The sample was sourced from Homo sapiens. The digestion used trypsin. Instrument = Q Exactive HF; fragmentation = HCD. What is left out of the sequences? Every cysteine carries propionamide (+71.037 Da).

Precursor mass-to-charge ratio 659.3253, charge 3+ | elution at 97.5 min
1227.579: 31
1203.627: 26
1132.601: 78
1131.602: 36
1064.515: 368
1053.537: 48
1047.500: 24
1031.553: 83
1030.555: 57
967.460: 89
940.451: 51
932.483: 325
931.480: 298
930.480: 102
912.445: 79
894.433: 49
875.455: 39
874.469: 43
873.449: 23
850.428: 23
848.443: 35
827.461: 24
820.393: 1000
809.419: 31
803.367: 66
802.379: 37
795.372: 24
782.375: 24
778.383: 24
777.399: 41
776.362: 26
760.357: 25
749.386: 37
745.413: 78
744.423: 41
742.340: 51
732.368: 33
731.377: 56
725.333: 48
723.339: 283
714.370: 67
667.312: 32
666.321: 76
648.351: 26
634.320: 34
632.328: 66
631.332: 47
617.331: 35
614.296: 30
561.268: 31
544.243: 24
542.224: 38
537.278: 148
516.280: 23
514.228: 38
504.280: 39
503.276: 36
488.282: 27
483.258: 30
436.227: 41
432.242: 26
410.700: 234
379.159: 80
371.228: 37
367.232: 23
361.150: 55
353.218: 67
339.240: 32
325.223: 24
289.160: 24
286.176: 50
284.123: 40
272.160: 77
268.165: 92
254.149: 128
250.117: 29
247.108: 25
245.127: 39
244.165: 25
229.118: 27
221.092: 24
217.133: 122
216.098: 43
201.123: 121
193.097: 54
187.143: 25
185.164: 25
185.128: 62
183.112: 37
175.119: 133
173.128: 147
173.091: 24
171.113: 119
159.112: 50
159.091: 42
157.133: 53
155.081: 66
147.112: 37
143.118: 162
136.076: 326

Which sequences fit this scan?
AVTVYTNYPFPGETFNR
Match confidence: 0.99
Other possibilities: none found

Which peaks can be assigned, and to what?
136.076 imm. Y; 143.118 a2; 155.081 PG internal; 171.113 b2; 173.128 VT-CO internal; 175.119 y1; 183.112 VT-H2O internal; 201.123 VT internal; 216.098 TN internal; 217.133 PF-CO internal; 244.165 a3; 245.127 PF internal; 254.149 b3-H2O; 272.160 b3; 284.123 PGE internal; 289.160 y2; 353.218 b4-H2O; 361.150 YTN-H2O internal; 371.228 b4; 379.159 YTN internal; 410.700 y7²⁺; 436.227 y3; 516.280 b5-H2O; 537.278 y4; 542.224 YTNY internal; 614.296 y10²⁺; 617.331 b6-H2O; 666.321 y5; 723.339 y6; 731.377 b7-H2O; 749.386 b7; 802.379 y7-H2O; 803.367 y13²⁺; 820.393 y7; 894.433 b8-H2O; 912.445 b8; 967.460 y8; 1064.515 y9; 1227.579 y10

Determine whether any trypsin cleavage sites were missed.
No missed cleavages.